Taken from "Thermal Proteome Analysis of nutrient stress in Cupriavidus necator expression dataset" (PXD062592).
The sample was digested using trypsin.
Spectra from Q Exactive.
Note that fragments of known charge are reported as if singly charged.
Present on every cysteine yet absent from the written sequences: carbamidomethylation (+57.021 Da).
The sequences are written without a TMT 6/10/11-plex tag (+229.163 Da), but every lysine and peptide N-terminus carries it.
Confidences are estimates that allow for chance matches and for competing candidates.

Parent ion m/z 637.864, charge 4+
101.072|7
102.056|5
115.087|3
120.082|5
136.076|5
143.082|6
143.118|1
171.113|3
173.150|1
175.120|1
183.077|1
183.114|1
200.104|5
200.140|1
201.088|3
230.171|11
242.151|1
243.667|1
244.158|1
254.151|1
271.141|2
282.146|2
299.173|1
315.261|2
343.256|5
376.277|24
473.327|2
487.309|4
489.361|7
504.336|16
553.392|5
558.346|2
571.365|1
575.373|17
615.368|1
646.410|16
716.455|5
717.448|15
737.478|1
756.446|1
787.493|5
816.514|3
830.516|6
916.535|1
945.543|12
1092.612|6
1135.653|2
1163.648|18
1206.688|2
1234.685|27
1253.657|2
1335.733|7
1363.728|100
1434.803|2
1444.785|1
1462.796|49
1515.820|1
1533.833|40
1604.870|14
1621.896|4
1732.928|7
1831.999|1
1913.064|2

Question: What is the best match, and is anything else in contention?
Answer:
  KQDDFAAEVAAQVAAAQK	firm

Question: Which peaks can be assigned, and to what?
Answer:
1363.728  b8
1462.796  b9
1533.833  b10
1234.685  b7
376.277  y1
1163.648  b6
575.373  y3
504.336  y2
646.410  y4
717.448  y5
1604.870  b11
945.543  b4
230.171  intact tag
101.072  Imm-Q
1335.733  a8
1732.928  b12
1092.612  b5
143.082  int AA
830.516  b3
200.104  int AQ
102.056  Imm-E
120.082  Imm-F
487.309  y2-NH3
115.087  int AA-CO
816.514  y6
201.088  int AE
171.113  int VA
1434.803  a9
1206.688  a7
1135.653  a6
271.141  int AAQ
558.346  y3-NH3
1831.999  b13
244.158  y2-NH3^2+
1515.820  b10-H2O
299.173  int AQV
143.118  int VA-CO
1444.785  b9-H2O
242.151  int VAA
183.077  int AE-H2O

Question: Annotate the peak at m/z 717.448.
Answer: m/z 717.448 is y5: the last 5 residues (AAAQK), charge 1+.

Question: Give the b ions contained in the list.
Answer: b3, b4, b5, b6, b7, b8, b9, b10, b11, b12 and b13.

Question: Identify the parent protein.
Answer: Elongation factor Ts (tsf, Q0KA17), residues 274 to 291.

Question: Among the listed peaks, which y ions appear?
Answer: y1, y2, y3, y4, y5 and y6.